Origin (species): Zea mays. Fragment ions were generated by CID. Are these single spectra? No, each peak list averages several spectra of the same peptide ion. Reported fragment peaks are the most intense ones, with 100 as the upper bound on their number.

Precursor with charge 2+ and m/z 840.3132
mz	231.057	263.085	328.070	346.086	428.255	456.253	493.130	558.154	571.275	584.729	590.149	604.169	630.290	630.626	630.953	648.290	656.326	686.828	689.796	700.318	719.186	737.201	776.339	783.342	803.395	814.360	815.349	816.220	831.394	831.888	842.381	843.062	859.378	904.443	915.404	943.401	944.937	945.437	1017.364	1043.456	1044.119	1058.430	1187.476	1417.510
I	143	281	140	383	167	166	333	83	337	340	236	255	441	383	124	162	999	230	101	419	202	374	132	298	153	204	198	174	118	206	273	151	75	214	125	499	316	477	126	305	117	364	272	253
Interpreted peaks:
y2 +DE 263.09
y4 +DD 493.13
y6 +DE 737.20
b4 456.25
b5 +D 571.28
b6 +E 700.32
b7 +N 814.36
b8 +E 943.40
b9 +D 1058.43
b10 +E 1187.48
b12 +DD 1417.51
y5-H2O 604.17
y6-H2O 719.19
a4 428.26
a8 915.40
DDD internal 346.09
Candidate peptides: {"WVGIDENEDEDDDE": "99%"}
Modified residues: none
Elemental formula: C68H94N16O34
Theoretical neutral mass: 1678.6118 Da
Bond coverage: 8 of 13